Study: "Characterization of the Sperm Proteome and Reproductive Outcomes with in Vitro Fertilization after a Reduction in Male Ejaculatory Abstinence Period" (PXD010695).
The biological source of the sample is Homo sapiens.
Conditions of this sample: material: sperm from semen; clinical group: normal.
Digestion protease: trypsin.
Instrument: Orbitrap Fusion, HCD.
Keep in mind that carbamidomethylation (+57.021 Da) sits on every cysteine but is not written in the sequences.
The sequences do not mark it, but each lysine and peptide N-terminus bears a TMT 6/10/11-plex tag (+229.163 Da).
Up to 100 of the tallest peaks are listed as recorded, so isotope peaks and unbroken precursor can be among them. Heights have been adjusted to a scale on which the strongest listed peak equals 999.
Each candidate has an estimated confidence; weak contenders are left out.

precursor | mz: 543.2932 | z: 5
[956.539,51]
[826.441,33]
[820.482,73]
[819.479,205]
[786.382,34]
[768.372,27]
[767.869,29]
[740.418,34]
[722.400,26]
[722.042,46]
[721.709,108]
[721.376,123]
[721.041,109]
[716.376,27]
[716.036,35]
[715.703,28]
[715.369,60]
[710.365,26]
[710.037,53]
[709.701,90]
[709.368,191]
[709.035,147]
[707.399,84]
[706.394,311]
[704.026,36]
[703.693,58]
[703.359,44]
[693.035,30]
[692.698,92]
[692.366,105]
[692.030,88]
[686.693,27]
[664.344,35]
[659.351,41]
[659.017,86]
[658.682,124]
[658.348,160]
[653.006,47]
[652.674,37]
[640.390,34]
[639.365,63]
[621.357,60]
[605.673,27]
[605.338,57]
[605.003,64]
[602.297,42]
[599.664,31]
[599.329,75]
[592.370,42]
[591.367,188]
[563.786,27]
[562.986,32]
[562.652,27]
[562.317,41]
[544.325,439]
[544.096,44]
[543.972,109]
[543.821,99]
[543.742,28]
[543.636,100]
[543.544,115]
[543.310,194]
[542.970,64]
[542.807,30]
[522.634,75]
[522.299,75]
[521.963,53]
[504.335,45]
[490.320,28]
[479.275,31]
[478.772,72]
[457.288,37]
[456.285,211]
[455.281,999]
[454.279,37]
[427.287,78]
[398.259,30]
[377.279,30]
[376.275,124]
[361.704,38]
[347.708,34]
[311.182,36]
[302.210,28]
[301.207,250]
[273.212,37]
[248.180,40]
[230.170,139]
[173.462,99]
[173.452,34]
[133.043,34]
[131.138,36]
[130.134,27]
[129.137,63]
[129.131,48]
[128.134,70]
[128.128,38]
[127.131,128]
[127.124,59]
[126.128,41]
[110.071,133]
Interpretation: APGPSTCQKENQHLDSQK
Confidence: very high, 99%
Modifications: only the fixed ones; Molecular formula: C106[13C]12H193N30[15N]3O37S; Precursor mass error: +1.0 ppm; Share of listed intensity explained: 64%; Bond coverage: 15 of 17; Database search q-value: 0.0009; From protein: A-kinase anchor protein 4 (AKAP4, Q5JQC9); Protein positions: 606-623; Taxon: Homo sapiens
Interpreted peaks:
ion	m/z
immonium H	110.071
reporter ion	126.128
reporter ion	127.124
reporter ion	127.131
reporter ion	128.128
reporter ion	128.134
reporter ion	129.131
reporter ion	129.137
reporter ion	130.134
reporter ion	131.138
immonium C(cam)	133.043
intact tag	230.170
a1	273.212
b1	301.207
b1 13C	302.210
y1	376.275
y1 13C	377.279
b2	398.259
a3	427.287
b3	455.281
b3 13C	456.285
b3 13C2	457.288
y6++	478.772
y6++ 13C	479.275
y2	504.335
y10+++	562.317
y10+++ 13C	562.652
y10+++ 13C2	562.986
y3	591.367
y3 13C	592.370
y11+++	605.003
y11+++ 13C	605.338
y11+++ 13C2	605.673
b5-H2O	621.357
b5	639.365
y12+++	658.348
y12+++ 13C	658.682
y12+++ 13C2	659.017
y12+++ 13C3	659.351
y9++	664.344
y13+++	692.030
y13+++ 13C	692.366
y13+++ 13C2	692.698
y13+++ 13C3	693.035
y4	706.394
y4 13C	707.399
y14+++	721.041
y14+++ 13C	721.376
y14+++ 13C2	721.709
y14+++ 13C3	722.042
b6-H2O	722.400
b6	740.418
y5	819.479
y5 13C	820.482
y6	956.539